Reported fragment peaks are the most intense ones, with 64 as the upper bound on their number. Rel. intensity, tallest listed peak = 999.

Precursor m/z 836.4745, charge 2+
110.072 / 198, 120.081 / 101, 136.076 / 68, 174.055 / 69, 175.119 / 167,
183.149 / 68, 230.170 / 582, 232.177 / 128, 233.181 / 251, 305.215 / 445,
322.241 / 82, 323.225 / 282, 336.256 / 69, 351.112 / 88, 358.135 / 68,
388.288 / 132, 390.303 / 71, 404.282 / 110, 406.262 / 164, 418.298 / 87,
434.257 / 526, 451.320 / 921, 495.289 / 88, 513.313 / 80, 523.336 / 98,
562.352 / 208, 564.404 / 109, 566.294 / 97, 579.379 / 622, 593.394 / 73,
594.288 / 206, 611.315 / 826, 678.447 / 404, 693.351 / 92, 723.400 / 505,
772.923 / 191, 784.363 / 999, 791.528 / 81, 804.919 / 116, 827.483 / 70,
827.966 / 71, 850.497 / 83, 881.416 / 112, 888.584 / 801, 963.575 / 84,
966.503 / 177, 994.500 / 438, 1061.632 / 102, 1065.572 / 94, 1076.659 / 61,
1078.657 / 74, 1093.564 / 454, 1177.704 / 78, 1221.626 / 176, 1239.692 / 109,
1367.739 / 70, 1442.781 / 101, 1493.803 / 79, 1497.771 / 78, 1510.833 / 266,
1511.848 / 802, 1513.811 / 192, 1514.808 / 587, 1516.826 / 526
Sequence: [TMTpro]-EC[Carbamidomethyl]W[Trp->Kynurenin]PLVQK[TMTpro]
Match confidence: 90%
Calculated mass: 1670.9311 Da
Error: +2.0 ppm
Matched intensity: 48%
Bonds covered: 7 of 7
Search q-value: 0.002
Species: Homo sapiens
Neutral mass: 1670.934 Da
Assignments: tag ion at 305.215; internal C[Carbamidomethyl]W[Trp->Kynurenin] at 351.112; a1 at 406.262; b1 at 434.257; y1 at 451.320; y2-NH3 at 562.352; a2 at 566.294; y2 at 579.379; b2 at 594.288; y3 at 678.447; b3 at 784.363; y4 at 791.528; p-NH3++ at 827.966; b4 at 881.416; y5 at 888.584; a5 at 966.503; b5 at 994.500; y6-NH3 at 1061.632; a6 at 1065.572; y6 at 1078.657; b6 at 1093.564; b7 at 1221.626

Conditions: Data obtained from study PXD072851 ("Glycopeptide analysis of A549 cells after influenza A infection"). The sample: organism: Homo sapiens; influenza A virus; strain: A549; material: cells; fraction: F13. Digested with trypsin. Acquired with HCD fragmentation.